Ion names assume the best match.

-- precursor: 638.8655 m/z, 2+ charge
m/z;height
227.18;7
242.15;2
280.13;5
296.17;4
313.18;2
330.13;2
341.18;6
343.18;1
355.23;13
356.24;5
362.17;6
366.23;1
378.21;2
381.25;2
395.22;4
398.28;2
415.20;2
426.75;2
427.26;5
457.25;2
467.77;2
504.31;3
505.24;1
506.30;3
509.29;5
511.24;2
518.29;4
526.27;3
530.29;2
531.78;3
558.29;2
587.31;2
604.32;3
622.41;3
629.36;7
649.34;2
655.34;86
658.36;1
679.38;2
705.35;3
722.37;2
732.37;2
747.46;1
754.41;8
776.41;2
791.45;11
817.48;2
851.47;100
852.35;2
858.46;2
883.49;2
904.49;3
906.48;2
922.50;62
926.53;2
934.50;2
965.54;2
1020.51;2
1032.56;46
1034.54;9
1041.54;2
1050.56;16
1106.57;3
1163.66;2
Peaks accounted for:
- 395.22: y3
- 558.29: y4
- 655.34: y5
- 754.41: y6
- 851.47: y7
- 922.50: y8
- 1050.56: y9
- 1163.66: y10
- 355.23: b3
- 904.49: y8-18
- 1032.56: y9-18
- 506.30: b5-17
- 965.54: b9-18
- 362.17: PYT internal
Potential peptides:
1. LLQAPVPYTFK (confidence 99%)
Modifications: none; Formula: C63H97N13O15; Precursor mass error: -4.9 ppm; Bond coverage: 8 of 10; Measured neutral mass: 1275.716 Da; Order not fixed by the main ion series: T9-K11

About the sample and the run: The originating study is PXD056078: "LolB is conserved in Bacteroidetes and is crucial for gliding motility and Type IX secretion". The sample was prepared from Flavobacterium johnsoniae. The peptides result from digestion with trypsin. Data acquired on timsTOF Pro.